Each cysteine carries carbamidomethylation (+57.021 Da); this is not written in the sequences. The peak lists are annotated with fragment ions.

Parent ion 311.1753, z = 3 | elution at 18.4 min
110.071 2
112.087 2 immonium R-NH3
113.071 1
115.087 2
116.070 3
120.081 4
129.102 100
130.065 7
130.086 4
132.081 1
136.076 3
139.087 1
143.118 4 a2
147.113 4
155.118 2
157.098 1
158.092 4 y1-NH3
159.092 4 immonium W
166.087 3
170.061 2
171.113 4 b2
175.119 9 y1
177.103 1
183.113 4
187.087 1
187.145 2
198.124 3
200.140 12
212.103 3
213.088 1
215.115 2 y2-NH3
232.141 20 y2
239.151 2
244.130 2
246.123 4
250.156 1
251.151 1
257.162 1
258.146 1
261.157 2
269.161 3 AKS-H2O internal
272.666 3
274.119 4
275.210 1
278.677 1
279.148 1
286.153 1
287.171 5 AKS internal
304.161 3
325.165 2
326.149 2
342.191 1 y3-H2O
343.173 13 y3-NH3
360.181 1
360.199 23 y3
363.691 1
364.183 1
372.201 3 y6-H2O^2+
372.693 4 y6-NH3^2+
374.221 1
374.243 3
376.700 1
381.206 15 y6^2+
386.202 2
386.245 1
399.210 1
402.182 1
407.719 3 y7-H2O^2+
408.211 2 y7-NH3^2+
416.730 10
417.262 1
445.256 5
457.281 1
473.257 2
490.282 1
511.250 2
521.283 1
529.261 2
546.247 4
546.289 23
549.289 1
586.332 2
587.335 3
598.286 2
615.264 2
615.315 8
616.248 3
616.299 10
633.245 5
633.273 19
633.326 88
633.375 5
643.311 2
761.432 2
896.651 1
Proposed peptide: VAKSWQGR
Certainty: near certain, 99%
Error: +0.6 ppm
Backbone bonds with an ion: 4 of 7
Protein match: Neurocan core protein (NCAN, O14594)
Species: Homo sapiens

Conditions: The origin of the sample is Homo sapiens. Conditions of this sample: clinical group: histologically normal; time: adult; material: frontal cortex; extract: basic reversed-phase peptide fractionation; method: basic reversed-phase fractionation, LTQ Orbitrap Elite; fraction: 22. enzyme=trypsin. Fragmentation: HCD.